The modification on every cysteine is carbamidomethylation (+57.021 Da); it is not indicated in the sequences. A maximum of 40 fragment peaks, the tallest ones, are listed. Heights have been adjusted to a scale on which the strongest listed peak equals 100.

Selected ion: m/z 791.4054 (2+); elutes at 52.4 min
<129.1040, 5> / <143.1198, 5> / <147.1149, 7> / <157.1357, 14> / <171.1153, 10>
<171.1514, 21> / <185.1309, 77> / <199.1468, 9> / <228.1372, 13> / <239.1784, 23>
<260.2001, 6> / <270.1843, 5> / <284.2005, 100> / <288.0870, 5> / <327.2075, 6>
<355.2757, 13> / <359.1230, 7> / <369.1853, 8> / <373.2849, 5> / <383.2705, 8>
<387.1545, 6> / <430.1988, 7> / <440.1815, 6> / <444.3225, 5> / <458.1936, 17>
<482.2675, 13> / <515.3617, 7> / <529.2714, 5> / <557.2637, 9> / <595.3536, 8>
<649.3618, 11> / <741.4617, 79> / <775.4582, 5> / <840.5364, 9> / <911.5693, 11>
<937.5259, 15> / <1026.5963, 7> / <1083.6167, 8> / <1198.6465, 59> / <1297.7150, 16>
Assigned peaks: y7 (937.5259)
Candidates: {"MANEAQPIFYEIR": "tentative"}

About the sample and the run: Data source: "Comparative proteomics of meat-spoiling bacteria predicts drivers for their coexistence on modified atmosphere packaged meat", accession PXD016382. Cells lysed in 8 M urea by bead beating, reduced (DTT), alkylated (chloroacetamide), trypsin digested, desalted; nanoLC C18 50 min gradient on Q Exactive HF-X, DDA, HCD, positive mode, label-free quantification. Conditions of this sample: material: bacterial cells; medium: meat simulation medium; time: exponential growth phase. Protease used: trypsin. Instrument and fragmentation method: Q Exactive HF-X, HCD.